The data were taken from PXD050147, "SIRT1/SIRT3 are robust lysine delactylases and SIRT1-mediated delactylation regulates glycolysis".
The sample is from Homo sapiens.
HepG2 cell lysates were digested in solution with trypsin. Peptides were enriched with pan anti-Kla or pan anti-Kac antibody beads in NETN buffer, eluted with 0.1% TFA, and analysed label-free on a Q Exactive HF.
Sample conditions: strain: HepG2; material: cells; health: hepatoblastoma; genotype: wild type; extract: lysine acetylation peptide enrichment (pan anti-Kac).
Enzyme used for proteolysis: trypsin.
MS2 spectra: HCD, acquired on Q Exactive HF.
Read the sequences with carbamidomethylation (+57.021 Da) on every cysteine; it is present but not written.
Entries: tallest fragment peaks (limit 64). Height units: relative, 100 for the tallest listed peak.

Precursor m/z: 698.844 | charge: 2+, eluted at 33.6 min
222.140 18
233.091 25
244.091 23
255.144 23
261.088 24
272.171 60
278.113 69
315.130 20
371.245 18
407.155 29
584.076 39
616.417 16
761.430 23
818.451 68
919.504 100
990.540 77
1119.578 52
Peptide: YNEATGGK(ac)YVPR (prob. 99%)
PTMs: acetylation on K8; Elemental formula: C62H93N17O20; Monoisotopic mass: 1395.6783 Da; Precursor neutral mass: 1395.673 Da; Specificity: one end was not made by the enzyme
Peak annotations:
mz,ion
244.091,int NE
255.144,y2-NH3
261.088,b2-NH3
272.171,y2
278.113,b2
315.130,int NEA
371.245,y3
407.155,b3
761.430,y6
818.451,y7
919.504,y8
990.540,y9
1119.578,y10